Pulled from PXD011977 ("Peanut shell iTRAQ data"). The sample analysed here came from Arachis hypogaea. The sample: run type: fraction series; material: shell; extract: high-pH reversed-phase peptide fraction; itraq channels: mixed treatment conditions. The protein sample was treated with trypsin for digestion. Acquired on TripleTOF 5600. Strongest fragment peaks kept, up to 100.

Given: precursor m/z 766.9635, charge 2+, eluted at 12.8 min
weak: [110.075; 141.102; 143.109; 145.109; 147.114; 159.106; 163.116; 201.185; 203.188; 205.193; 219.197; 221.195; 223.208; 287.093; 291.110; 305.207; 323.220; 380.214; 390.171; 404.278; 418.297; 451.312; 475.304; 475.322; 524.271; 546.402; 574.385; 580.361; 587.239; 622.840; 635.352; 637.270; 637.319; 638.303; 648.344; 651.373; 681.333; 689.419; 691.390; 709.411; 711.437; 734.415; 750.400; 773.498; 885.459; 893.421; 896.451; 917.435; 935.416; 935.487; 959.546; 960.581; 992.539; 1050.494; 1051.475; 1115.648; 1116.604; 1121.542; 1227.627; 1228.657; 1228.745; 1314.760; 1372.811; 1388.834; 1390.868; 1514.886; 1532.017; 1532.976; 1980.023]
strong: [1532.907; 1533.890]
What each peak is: 451.312: y(1)+; 580.361: y(2)+; 709.411: y(3)+; 959.546: y(5)+; 1115.648: y(7)+; 418.297: b(1)+; 475.322: b(2)+; 574.385: b(3)+; 711.437: b(4)+; 691.390: y(3)-H2O+; 546.402: a(3)+
Assignment: (itraq8)-LGVHLEEK(itraq8)
How sure: 99%
Modifications: an iTRAQ 8-plex tag on the N-terminus and an iTRAQ 8-plex tag on K8
Mass error: -3.8 ppm
Bond coverage: 7 of 7
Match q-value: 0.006
Protein's organism: Arachis hypogaea
Neutral mass: 1531.912 Da
Stretches of unproven order: none